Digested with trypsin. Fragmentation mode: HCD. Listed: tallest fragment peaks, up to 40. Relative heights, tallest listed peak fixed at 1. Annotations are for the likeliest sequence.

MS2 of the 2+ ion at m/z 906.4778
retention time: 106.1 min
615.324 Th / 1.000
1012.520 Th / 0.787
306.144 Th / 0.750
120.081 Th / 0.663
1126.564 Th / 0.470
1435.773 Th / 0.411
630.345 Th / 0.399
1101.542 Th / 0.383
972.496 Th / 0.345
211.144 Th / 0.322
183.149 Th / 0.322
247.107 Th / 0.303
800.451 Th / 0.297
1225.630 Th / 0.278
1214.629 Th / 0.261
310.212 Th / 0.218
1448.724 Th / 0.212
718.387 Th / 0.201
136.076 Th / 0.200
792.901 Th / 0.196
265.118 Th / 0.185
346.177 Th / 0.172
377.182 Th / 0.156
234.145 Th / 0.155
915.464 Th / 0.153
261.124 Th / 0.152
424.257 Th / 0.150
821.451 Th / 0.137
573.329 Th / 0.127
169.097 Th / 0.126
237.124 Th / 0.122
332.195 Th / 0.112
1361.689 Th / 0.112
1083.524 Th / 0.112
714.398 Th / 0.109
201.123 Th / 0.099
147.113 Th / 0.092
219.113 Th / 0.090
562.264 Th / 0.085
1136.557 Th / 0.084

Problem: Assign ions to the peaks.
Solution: 147.113 (y1 +K); 332.195 (y3 +GQ); 615.324 (y5 +PW); 714.398 (y6 +V); 915.464 (y8 +SN); 1012.520 (y9 +P); 1126.564 (y10 +N); 1225.630 (y11 +V); 1435.773 (y13 +PI); 718.387 (y13++); 306.144 (b3 +SAF); 377.182 (b4 +A); 169.097 (internal AP); 183.149 (internal PI-CO); 211.144 (internal PI); 219.113 (internal AF); 310.212 (internal PIV); 424.257 (internal PIVN); 120.081 (imm F)

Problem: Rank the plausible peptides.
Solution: SAFAPIVNPSNVPWGQK
Reliability: 0.99

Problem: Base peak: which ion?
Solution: The ion y5 gives the peak at m/z 615.324; it corresponds to the last 5 residues (PWGQK), charge 1+.

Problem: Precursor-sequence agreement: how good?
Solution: The m/z should be 906.4756 in theory, so the error is +2.4 ppm.

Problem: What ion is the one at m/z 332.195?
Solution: The identity of the m/z 332.195 peak is y3: the last 3 residues (GQK), charge 1+.